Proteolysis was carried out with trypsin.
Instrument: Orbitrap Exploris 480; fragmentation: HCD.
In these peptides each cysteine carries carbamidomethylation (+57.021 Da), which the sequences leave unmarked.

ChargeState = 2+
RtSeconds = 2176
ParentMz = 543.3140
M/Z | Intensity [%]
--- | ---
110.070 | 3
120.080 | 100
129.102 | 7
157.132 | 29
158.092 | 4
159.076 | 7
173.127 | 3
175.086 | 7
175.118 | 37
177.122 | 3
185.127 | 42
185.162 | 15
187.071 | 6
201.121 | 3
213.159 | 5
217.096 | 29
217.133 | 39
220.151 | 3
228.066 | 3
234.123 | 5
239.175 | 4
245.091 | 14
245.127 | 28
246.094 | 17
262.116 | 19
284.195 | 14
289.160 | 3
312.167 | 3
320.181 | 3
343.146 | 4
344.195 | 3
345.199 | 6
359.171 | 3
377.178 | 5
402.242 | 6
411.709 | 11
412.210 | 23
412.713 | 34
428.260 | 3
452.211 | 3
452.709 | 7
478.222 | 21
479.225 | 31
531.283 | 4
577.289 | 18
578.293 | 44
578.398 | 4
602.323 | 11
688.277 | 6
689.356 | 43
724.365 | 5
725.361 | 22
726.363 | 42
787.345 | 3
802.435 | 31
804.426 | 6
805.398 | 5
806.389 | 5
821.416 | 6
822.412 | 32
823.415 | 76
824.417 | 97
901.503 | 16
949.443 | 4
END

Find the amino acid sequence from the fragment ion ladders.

Precursor record: m/z 543.3140 | charge 2+ | neutral mass 1084.613 Da.

The y-ion series, read from the C-terminus, with a start of 19.018 (water plus a proton):
y1 175.118: +156.100 = R
y2 289.160: +114.042 = N
y3 402.242: +113.082 = L/I
y4 531.283: +129.041 = E
y5 602.323: +71.040 = A
y6 689.356: +87.033 = S
y7 802.435: +113.079 = L/I
y8 901.503: +99.068 = V
End of the y ladder to MH+: 184.12 = a gap (could be A + L/I, in either order)

b ladder, read from the N-terminal end, beginning with a proton (1.007):
b2 185.127: +184.120 = a gap (could be A + L/I, in either order)
b3 284.195: +99.068 = V

Sequence with mass gaps: {184.120}VLSAELNR. Leu and Ile weigh the same, so both are written L.

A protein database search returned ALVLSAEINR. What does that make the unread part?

AL accounts for the 184.120 gap (calc. 184.121).
Its calculated mass is 1084.624 Da, and the precursor gives 1084.613.

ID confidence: near certain, 99%
Labelled peaks: a(2) 157.132 | y(1)-NH3 158.092 | y(1) 175.118 | b(2) 185.127 | b(3) 284.195 | y(2) 289.160 | y(3) 402.242 | y(4) 531.283 | y(5) 602.323 | y(6) 689.356 | y(7) 802.435 | y(8) 901.503
Probably co-isolated: FNPFVTSDR, 2+, precursor 541.76. Ions: b(2) 262.116 | b(3) 359.171 | y(3) 377.178 | y(4) 478.222 | y(5) 577.289